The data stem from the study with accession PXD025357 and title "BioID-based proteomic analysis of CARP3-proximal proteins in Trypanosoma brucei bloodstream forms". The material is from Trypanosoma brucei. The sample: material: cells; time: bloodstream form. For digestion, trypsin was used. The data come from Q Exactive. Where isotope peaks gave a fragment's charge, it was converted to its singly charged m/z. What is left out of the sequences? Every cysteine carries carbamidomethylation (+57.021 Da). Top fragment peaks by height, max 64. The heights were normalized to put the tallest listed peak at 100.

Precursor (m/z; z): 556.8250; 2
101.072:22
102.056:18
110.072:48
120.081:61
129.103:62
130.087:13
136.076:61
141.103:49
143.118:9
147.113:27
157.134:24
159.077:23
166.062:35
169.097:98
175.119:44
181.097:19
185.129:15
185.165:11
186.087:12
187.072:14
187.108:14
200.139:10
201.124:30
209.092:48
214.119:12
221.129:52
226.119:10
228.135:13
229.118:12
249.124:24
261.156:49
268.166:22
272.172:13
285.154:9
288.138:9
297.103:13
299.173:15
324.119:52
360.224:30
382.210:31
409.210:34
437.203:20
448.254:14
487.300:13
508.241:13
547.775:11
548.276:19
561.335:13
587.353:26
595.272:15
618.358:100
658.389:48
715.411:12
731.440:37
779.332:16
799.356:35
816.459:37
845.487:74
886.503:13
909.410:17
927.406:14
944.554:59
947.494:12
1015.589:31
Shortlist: {"PAVNIGLSVSR": 0.99}
Modifications: none
Elemental formula: C48H85N15O15
Calculated monoisotopic mass: 1111.6350 Da
Share of listed intensity explained: 32%
Cleavages seen: 8 of 10
Protein: ATP synthase subunit alpha, mitochondrial (Tb427.07.7420, Q9GS23)
Position in protein: 400-410
Measured neutral mass: 1111.635 Da
Residues whose order the peaks leave open: S8-S10
Annotation:
mz,ion
175.119,y1
448.254,y4
561.335,y5
618.358,y6
731.440,y7
845.487,y8
944.554,y9
1015.589,y10
169.097,b2
268.166,b3
382.210,b4
141.103,a2
285.154,internal-AVN